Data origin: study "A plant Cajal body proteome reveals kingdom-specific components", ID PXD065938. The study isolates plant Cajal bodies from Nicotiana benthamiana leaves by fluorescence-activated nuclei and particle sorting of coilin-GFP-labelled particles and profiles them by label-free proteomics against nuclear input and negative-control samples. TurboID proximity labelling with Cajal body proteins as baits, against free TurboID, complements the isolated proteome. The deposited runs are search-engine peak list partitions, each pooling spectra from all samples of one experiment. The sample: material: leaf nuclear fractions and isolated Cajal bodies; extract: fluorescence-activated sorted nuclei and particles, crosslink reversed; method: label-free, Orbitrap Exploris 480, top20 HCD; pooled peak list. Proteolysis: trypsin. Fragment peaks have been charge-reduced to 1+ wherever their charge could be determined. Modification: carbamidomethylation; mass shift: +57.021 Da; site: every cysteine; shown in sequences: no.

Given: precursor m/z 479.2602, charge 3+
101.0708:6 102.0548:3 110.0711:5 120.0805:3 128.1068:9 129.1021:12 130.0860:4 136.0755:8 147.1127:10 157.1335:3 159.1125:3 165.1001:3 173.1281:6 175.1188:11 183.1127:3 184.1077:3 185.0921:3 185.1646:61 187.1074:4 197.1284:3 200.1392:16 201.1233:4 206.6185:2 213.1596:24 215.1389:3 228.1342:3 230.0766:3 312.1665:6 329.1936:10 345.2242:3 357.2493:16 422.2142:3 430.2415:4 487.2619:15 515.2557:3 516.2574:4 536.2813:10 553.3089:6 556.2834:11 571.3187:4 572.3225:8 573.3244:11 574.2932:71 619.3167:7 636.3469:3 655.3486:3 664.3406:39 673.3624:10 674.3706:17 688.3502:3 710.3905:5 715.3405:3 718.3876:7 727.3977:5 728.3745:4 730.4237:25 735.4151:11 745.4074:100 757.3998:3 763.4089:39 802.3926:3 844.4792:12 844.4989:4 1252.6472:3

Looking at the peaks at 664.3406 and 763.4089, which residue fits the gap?
Delta = 99.0683; match: valine (V) (residue mass 99.0684).

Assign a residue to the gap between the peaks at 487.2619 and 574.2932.
The observed gap, 87.0313, agrees with the residue mass of serine (S), 87.0320.

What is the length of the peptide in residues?
Residues: 14.

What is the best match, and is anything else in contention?
LEHGVQVVSGTPGR, probability 0.99

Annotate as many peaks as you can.
mz,ion
175.1188,y1
329.1936,y3
165.1001,y3++
430.2415,y4
487.2619,y5
574.2932,y6
673.3624,y7
536.2813,b5
664.3406,b6
763.4089,b7
312.1665,y3-NH3
206.6185,y4-H2O++
556.2834,y6-H2O
655.3486,y7-H2O
215.1389,a2
636.3469,a6
735.4151,a7
718.3876,p++
159.1125,int VS-CO
187.1074,int VS
200.1392,int VQ-CO
228.1342,int VQ
422.2142,int HGVQ
101.0708,Q immonium
102.0548,E immonium
110.0711,H immonium